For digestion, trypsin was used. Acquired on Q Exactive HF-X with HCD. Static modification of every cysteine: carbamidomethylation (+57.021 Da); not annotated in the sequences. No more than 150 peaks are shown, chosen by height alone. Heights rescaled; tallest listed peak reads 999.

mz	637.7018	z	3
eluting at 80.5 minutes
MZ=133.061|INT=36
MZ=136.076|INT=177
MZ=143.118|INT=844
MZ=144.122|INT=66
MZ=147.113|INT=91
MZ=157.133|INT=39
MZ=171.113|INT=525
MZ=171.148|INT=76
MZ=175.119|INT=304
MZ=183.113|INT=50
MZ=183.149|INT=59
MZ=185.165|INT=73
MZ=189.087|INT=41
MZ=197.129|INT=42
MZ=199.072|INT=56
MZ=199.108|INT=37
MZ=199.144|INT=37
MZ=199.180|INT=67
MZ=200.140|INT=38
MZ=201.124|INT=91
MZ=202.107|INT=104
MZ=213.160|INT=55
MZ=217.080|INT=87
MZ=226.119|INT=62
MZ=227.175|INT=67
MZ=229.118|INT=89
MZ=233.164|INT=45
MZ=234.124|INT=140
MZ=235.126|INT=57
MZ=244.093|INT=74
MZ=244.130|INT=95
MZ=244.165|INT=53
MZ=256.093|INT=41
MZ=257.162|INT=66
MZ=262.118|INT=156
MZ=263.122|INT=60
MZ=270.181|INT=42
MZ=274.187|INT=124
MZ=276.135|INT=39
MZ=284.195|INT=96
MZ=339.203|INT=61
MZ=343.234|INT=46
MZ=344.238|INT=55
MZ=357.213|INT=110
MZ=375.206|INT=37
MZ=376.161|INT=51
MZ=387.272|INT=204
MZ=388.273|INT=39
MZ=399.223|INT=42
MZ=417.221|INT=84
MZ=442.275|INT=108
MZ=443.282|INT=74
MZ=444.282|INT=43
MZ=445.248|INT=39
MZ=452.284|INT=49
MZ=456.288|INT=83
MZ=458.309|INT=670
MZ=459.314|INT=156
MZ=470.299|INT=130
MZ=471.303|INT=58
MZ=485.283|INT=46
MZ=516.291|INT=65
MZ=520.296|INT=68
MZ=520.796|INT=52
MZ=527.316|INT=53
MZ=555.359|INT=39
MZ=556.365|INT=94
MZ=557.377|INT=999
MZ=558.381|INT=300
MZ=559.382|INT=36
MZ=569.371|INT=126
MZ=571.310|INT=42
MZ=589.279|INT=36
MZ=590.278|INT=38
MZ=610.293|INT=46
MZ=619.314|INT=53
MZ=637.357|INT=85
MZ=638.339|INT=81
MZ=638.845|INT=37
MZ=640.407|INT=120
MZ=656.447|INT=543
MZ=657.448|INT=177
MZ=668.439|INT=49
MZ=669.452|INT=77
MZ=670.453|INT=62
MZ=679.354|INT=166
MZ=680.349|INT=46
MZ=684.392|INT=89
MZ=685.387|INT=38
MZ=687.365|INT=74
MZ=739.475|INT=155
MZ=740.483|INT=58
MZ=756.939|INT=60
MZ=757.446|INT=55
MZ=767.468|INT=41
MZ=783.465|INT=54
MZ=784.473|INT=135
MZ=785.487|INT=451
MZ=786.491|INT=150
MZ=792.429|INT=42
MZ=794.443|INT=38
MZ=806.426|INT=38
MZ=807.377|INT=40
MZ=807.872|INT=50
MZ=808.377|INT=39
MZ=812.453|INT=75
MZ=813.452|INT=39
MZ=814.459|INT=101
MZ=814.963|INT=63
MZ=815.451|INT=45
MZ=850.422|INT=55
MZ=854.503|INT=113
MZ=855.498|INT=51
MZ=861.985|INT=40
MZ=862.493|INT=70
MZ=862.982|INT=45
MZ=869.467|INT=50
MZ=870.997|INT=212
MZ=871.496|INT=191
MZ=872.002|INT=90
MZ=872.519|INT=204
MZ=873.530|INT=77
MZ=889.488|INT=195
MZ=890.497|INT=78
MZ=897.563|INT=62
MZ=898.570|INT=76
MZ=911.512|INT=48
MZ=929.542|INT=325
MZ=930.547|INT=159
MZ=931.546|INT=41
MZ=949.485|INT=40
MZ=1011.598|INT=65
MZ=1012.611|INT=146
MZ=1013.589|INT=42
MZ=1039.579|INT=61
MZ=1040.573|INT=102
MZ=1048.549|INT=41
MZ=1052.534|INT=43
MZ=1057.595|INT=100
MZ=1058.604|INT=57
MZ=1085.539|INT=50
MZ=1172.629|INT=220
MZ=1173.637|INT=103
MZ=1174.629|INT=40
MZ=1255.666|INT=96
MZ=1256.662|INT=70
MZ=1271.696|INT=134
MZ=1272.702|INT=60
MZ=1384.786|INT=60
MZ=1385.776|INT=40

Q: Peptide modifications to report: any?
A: Negative.

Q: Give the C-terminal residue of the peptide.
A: Arginine [R].

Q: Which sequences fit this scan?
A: AVIDKLVDQGSEVVALVR
Confidence: firm

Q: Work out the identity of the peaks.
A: a2 = 143.118; a2 M+1 = 144.122; b2 = 171.113; internal-VV-CO = 171.148; y1 = 175.119; internal-VI-CO = 185.165; internal-SE-CO = 189.087; internal-SE-H2O = 199.072; internal-VV = 199.144; internal-ID-CO = 201.124; internal-VI = 213.160; internal-SE = 217.080; internal-ID = 229.118; internal-DQ = 244.093; internal-DK = 244.130; y2-NH3 = 257.162; internal-VVA = 270.181; y2 = 274.187; b3 = 284.195; internal-IDK = 357.213; y3 = 387.272; y3 M+1 = 388.273; b4 = 399.223; y4 = 458.309; y4 M+1 = 459.314; internal-IDKL = 470.299; internal-IDKL M+1 = 471.303; b10(2+) = 520.296; b10(2+) M+1 = 520.796; b5 = 527.316; y5 = 557.377; y5 M+1 = 558.381; y5 M+2 = 559.382; b6 = 640.407; y6 = 656.447; y6 M+1 = 657.448; b7 = 739.475; b7 M+1 = 740.483; y14(2+) = 756.939; y14(2+) M+1 = 757.446; y7 = 785.487; y7 M+1 = 786.491; y15(2+) = 814.459; y15(2+) M+1 = 814.963; b8 = 854.503; y16-H2O(2+) = 861.985; y16-NH3(2+) = 862.493; y16(2+) = 870.997; y16(2+) M+1 = 871.496; y16(2+) M+2 = 872.002; y8 = 872.519; y8 M+1 = 873.530; y9 = 929.542; y9 M+1 = 930.547; y9 M+2 = 931.546; b10 = 1039.579; y10-NH3 = 1040.573; y10 = 1057.595; y10 M+1 = 1058.604; y11 = 1172.629; y11 M+1 = 1173.637; b12 = 1255.666; b12 M+1 = 1256.662; y12 = 1271.696; y12 M+1 = 1272.702; y13 = 1384.786

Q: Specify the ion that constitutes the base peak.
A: m/z 557.377 represents y5, namely the last 5 residues (VALVR), charge 1+.

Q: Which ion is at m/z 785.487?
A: The m/z 785.487 peak is y7, meaning the last 7 residues (EVVALVR), charge 1+.

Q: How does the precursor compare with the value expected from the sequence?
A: Theoretical m/z 637.7018; mass error -0.1 ppm.

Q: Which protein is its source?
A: Epimerase/dehydrogenase (Esi_0125_0030, D7FJ06), residues 63 to 80.